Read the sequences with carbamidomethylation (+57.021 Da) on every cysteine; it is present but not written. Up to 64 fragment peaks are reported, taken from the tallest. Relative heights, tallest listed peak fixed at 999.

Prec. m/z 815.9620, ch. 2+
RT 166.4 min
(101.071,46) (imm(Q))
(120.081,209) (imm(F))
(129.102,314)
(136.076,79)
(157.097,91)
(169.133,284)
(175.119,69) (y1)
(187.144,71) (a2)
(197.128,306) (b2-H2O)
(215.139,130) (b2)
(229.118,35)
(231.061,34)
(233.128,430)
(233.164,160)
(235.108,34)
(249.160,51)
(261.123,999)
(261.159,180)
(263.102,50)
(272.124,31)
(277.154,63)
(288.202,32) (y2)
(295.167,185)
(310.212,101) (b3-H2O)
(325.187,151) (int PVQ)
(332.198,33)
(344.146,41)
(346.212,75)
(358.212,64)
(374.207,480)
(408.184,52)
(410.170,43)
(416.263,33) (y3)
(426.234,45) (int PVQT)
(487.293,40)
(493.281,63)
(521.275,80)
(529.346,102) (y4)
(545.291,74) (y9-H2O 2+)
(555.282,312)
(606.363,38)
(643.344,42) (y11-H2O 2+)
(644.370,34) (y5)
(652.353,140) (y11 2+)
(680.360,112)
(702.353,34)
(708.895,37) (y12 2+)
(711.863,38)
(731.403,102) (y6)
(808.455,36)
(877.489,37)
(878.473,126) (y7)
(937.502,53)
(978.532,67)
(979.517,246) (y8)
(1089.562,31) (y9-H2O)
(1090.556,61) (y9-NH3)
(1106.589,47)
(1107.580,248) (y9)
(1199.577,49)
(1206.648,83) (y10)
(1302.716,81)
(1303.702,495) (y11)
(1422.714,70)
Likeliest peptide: ITIPVQTFSN[+0.9840]LQIR, 99%
Chemical formula: C74H123N19O22; Calculated monoisotopic mass: 1629.9090 Da; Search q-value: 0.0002; Precursor neutral mass: 1629.909 Da; Residues the ladder does not order: I1-T2

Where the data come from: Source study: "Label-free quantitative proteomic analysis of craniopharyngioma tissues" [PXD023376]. Sample origin: Homo sapiens. Sample conditions: material: tumor tissue; clinical group: papillary craniopharyngioma. The proteins had been digested by trypsin. Data were collected with HCD fragmentation on Q Exactive Plus.